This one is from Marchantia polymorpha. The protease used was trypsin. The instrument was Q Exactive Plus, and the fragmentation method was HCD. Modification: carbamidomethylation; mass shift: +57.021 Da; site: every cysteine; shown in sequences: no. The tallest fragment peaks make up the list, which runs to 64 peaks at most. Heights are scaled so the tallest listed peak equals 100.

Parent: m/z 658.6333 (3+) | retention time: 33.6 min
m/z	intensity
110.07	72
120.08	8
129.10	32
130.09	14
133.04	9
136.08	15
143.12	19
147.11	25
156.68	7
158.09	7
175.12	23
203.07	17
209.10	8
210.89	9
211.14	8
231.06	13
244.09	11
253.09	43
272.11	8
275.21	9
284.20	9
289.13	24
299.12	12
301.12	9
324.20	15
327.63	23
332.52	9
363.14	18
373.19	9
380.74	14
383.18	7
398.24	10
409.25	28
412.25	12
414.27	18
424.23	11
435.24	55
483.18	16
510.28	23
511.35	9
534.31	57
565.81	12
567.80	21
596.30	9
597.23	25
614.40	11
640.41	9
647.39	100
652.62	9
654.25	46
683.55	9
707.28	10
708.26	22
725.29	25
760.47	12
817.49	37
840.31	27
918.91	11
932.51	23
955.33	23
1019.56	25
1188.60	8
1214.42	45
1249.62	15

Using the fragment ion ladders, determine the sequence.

Precursor (3+) at m/z 658.6333: neutral mass 1972.878 Da.

Reading the y ions from the C-terminus, with water plus a proton (19.018) as the start:
y1 147.11: +128.09 = K
y2 275.21: +128.10 = K
y3 435.24: +160.03 = C(+57.02)
y4 534.31: +99.07 = V
y5 647.39: +113.08 = L/I
y6 760.47: +113.08 = L/I
y7 817.49: +57.02 = G
y8 932.51: +115.02 = D
y9 1019.56: +87.05 = S
y11 1249.62: +230.06 = perhaps D + D
Spacing between the final y ion and MH+: 724.27 = an unresolved gap

The b ladder begins at 1.007 (a proton) and is read from the N-terminus:
b2 253.09: +252.08 = tentatively D + H, order unknown
b4 483.18: +230.09 = tentatively E + T, or M + V, order unknown
b5 597.23: +114.05 = N
b6 654.25: +57.02 = G
b7 725.29: +71.04 = A
b8 840.31: +115.02 = D
b9 955.33: +115.02 = D
b(n) 1214.42: +259.09 = tentatively C(+57.02) + V, or M + Q, order unknown

So far the sequence reads <gap 252.08><gap 230.09>NGADDSDGLLVCKK, with masses in place of the unread parts. Leu and Ile weigh the same, so both are written L.

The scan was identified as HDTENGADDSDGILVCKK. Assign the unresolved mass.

- HD: calculated 252.086, observed 252.08
- TE: calculated 230.090, observed 230.09
Calculated mass 1972.880 Da; observed 1972.878 Da.

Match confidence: near certain, 99%
Interpreted peaks: y1 147.11; y2 275.21; y3 435.24; y4 534.31; y5 647.39; y5^2 324.20; y6 760.47; y6^2 380.74; y7 817.49; y7^2 409.25; y8 932.51; y9 1019.56; y9^2 510.28; y10^2 567.80; y11 1249.62; y17^2 918.91; b2 253.09; b4 483.18; b5 597.23; b5^2 299.12; b6 654.25; b6^2 327.63; b7 725.29; b7^2 363.14; b8 840.31; b9 955.33; b12 1214.42; y1-H2O 129.10; y1-NH3 130.09; b7-H2O 707.28; b7-NH3 708.26; prec-H2O^3 652.62; internal-DS 203.07; internal-DD 231.06; internal-EN 244.09; internal-GIL 284.20; internal-CK 289.13; internal-ENG 301.12; internal-LVC 373.19; immonium H 110.07; immonium C(cam) 133.04